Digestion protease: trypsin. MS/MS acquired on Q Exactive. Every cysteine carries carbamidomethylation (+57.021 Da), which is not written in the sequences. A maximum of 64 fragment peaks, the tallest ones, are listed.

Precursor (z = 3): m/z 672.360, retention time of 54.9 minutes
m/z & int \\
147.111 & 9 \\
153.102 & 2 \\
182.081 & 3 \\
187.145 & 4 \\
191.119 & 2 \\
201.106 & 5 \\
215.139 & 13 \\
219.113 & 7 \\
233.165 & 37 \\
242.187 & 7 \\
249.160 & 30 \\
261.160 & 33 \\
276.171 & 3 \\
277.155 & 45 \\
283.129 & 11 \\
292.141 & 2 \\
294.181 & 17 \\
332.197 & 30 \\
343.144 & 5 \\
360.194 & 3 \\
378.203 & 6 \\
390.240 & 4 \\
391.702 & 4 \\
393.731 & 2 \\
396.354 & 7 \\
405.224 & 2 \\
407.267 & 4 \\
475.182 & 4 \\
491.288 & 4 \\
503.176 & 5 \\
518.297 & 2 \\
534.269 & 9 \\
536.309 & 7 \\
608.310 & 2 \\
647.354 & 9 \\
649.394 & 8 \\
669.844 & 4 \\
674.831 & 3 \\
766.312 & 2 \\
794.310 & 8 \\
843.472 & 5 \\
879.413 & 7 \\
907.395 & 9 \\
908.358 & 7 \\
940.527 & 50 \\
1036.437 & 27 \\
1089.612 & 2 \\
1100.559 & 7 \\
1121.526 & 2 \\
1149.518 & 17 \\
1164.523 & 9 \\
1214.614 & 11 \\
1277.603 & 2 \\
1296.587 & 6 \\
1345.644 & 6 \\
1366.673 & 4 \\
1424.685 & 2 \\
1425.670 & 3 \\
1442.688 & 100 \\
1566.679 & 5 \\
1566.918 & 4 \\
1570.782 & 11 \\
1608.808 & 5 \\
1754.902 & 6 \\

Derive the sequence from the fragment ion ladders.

The precursor at m/z 672.360, charge 3+, has a neutral mass of 2014.058 Da.

Starting from water plus a proton (19.018), the y series reads from the C-terminus:
y1 147.111: +128.093 = K
y2 294.181: +147.070 = F
y3 407.267: +113.086 = L/I
y4 536.309: +129.042 = E
y5 649.394: +113.085 = L/I
y7 843.472: +194.078 = tentatively G + H, order unknown
y8 940.527: +97.055 = P
y9 1100.559: +160.032 = C(+57.02)
y10 1214.614: +114.055 = N
y11 1345.644: +131.030 = M
y12 1442.688: +97.044 = P
y13 1570.782: +128.094 = K
y15 1754.902: +184.120 = tentatively A + L/I, order unknown
The whole peptide (MH+) lies 260.16 above the last y ion, matching tentatively F + L/I, order unknown

b ladder from the N-terminus, baseline proton = 1.007:
b2 261.160: +260.153 = tentatively F + L/I, order unknown
b3 332.197: +71.037 = A
b ion 1366.673: +1034.476 = a gap (residues unknown)
b ion 1608.808: +242.135 = tentatively E + L/I, or K + N, order unknown
What remains between the final b ion and the whole peptide (MH+, less water)? 388.25 = a gap (residues unknown)

b 332.197 plus y 1570.782 differs from the neutral mass plus two protons by 113.09 = L/I

Putting the steps together: <gap 260.153>ALKPMNCP<gap 194.078>LELFK. This is not a full sequence. Each L may be isoleucine.

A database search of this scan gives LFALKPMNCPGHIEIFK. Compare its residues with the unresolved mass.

Gap 260.153 -> LF (260.152)
Gap 194.078 -> GH (194.080)
Its calculated mass is 2014.053 Da, and the precursor gives 2014.058.

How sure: very strong
Marked peaks: y1 = 147.111, y2 = 294.181, y3 = 407.267, y4 = 536.309, y5 = 649.394, y6²⁺ = 393.731, y7 = 843.472, y8 = 940.527, y9 = 1100.559, y10 = 1214.614, y11 = 1345.644, y12 = 1442.688, y13 = 1570.782, y15 = 1754.902, b2 = 261.160, b3 = 332.197, b12 = 1366.673, b14 = 1608.808, y2-H2O = 276.171, y2-NH3 = 277.155, y3-NH3 = 390.240, y4-H2O = 518.297, y12-H2O = 1424.685, y12-NH3 = 1425.670, b12-H2O²⁺ = 674.831, a2 = 233.165, internal-FA-CO = 191.119, internal-FA = 219.113, internal-LK = 242.187, internal-PGH = 292.141, internal-PMN = 343.144, internal-PGHI = 405.224, internal-PMNC = 503.176, internal-PGHIE = 534.269, internal-PGHIEI = 647.354